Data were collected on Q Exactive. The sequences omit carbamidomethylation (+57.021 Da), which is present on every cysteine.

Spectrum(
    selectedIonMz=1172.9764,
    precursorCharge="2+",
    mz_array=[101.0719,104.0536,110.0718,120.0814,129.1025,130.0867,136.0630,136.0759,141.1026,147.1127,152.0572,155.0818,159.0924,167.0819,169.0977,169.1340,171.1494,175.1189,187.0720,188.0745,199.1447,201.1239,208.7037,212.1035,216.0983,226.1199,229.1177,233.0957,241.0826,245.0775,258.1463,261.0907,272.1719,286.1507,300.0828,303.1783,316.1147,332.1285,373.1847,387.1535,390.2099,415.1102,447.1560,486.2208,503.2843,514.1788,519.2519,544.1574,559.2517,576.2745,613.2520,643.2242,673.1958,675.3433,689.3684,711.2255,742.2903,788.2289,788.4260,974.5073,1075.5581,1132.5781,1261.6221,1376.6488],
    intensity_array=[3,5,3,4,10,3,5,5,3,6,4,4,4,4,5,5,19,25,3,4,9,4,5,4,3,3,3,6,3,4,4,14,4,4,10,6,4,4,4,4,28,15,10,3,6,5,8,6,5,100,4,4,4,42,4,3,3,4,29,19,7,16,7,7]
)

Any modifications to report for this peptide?
Yes, the following: phosphorylation on S4.

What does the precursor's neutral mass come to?
2343.938 Da, obtained as 2 × (m/z − 1.00728).

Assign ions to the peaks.
- 576.2745: y5
- 675.3433: y6
- 788.4260: y7
- 390.2099: y3
- 175.1189: y1
- 171.1494: a2
- 974.5073: y8
- 1132.5781: y10
- 199.1447: b2
- 519.2519: y4
- 1376.6488: y12
- 1075.5581: y9
- 1261.6221: y11
- 303.1783: y2
- 559.2517: y5-NH3
- 245.0775: int(DE)
- 613.2520: b6-H3PO4
- 159.0924: immonium W
- 373.1847: y3-NH3
- 286.1507: y2-NH3
- 742.2903: b7-H3PO4
- 187.0720: int(EG)
- 216.0983: int(SQ)
- 101.0719: immonium Q
- 711.2255: b6

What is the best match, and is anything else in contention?
1) VVDS[Phospho]DDEEDEGTWLVGESQR, 0.99

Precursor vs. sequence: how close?
We calculate m/z 1172.9763, so the error is +0.1 ppm.